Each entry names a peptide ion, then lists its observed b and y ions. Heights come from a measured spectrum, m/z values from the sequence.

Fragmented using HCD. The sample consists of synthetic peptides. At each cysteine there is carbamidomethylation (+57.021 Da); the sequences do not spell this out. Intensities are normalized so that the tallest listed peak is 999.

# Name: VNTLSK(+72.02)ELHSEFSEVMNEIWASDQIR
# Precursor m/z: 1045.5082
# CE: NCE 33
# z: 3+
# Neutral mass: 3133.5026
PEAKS
175.119 = 879 y_1
214.119 = 224 b_2
288.203 = 301 y_2
315.166 = 248 b_3
416.262 = 207 y_3
618.321 = 236 y_5
689.358 = 473 y_6
875.437 = 999 y_7
988.521 = 383 y_8
1231.607 = 236 y_10
1362.647 = 273 y_11

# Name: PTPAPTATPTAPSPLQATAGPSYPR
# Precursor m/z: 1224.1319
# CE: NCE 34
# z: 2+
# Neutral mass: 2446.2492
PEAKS
175.119 = 137 y_1
199.108 = 350 b_2
296.160 = 103 b_3
367.198 = 376 b_4
676.341 = 192 y_6
919.463 = 153 y_9
1257.659 = 113 y_12
1441.743 = 936 y_14
1710.881 = 999 y_17
1811.929 = 143 y_18

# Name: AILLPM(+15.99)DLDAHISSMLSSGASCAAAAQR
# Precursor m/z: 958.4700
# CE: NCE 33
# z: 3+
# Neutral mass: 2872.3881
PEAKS
175.119 = 460 y_1
185.128 = 999 b_2
298.213 = 908 b_3
445.252 = 157 y_4
516.289 = 133 y_5
962.447 = 109 y_10
998.523 = 125 b_9
1345.141 = 132 y_26²⁺

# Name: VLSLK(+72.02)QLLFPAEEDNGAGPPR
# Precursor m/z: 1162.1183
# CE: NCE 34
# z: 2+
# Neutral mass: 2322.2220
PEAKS
175.119 = 274 y_1
213.160 = 175 b_2
272.172 = 132 y_2
300.192 = 251 b_3
369.224 = 106 y_3
413.276 = 84 b_4
426.246 = 171 y_4
497.283 = 93 y_5
554.305 = 999 y_6
613.392 = 126 b_5
741.451 = 57 b_6
854.535 = 186 b_7

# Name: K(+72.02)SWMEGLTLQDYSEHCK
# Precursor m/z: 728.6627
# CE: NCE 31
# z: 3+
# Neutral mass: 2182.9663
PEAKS
147.113 = 468 y_1
288.155 = 826 b_2
367.663 = 16 b_5²⁺
444.202 = 61 y_3
452.715 = 32 b_7²⁺
469.687 = 159 y_7²⁺
474.235 = 999 b_3
503.239 = 96 b_8²⁺
573.245 = 9 y_4
605.275 = 177 b_4
640.782 = 48 y_10²⁺
734.318 = 155 b_5
791.339 = 395 b_6
855.877 = 58 y_14²⁺
904.423 = 201 b_7
1005.471 = 73 b_8
1280.558 = 18 y_10
1361.641 = 17 b_11
1450.663 = 51 y_12

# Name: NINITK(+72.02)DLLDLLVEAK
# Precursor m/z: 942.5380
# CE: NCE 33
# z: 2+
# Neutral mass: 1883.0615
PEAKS
147.113 = 137 y_1
218.150 = 228 y_2
228.134 = 999 b_2
342.177 = 764 b_3
347.193 = 194 y_3
446.261 = 302 y_4
455.261 = 137 b_4
559.345 = 187 y_5
672.429 = 206 y_6
787.456 = 199 y_7
900.540 = 223 y_8
1013.624 = 182 y_9
1128.651 = 358 y_10
1328.767 = 185 y_11
1429.815 = 508 y_12
1542.899 = 70 y_13
1656.942 = 66 y_14

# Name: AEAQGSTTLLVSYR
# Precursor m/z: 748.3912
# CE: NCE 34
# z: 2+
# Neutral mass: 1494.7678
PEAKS
175.119 = 384 y_1
201.087 = 519 b_2
272.124 = 117 b_3
338.182 = 132 y_2
425.214 = 302 y_3
426.253 = 155 y_7²⁺
524.283 = 229 y_4
637.367 = 248 y_5
750.451 = 160 y_6
851.499 = 162 y_7
952.546 = 259 y_8
1039.578 = 260 y_9
1096.600 = 999 y_10
1224.658 = 136 y_11
1295.695 = 90 y_12

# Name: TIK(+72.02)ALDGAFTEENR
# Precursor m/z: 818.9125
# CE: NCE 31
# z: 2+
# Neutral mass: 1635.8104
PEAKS
175.119 = 346 y_1
215.139 = 160 b_2
289.162 = 210 y_2
415.255 = 608 b_3
418.204 = 181 y_3
486.292 = 243 b_4
547.247 = 113 y_4
599.376 = 19 b_5
610.314 = 12 b_11²⁺
648.295 = 264 y_5
711.847 = 36 y_12²⁺
714.403 = 19 b_6
768.389 = 24 y_13²⁺
795.363 = 320 y_6
842.462 = 5 b_8
866.400 = 149 y_7
923.422 = 999 y_8
1038.449 = 862 y_9
1090.578 = 12 b_10
1151.533 = 649 y_10
1219.620 = 16 b_11
1222.570 = 876 y_11
1422.686 = 269 y_12
1535.770 = 7 y_13

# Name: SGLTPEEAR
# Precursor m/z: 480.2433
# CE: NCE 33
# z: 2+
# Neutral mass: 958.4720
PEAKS
145.061 = 440 b_2
175.119 = 999 y_1
246.156 = 150 y_2
258.145 = 201 b_3
301.151 = 120 y_5²⁺
375.199 = 480 y_3
504.241 = 501 y_4
585.288 = 81 b_6

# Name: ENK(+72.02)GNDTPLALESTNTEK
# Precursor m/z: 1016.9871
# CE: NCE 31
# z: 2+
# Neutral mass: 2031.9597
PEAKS
147.113 = 102 y_1
244.093 = 25 b_2
276.155 = 103 y_2
377.203 = 101 y_3
444.209 = 388 b_3
491.246 = 162 y_4
501.230 = 219 b_4
521.246 = 2 b_9²⁺
592.294 = 190 y_5
601.817 = 27 y_11²⁺
615.273 = 43 b_5
652.341 = 28 y_12²⁺
679.326 = 432 y_6
730.300 = 26 b_6
795.386 = 3 y_15²⁺
808.368 = 377 y_7
831.348 = 125 b_7
895.444 = 83 y_16²⁺
921.452 = 370 y_8
992.490 = 389 y_9
1041.485 = 17 b_9
1105.573 = 36 y_10
1112.522 = 29 b_10
1202.626 = 999 y_11
1225.606 = 21 b_11
1303.674 = 177 y_12
1418.701 = 142 y_13
1532.744 = 71 y_14
1589.765 = 181 y_15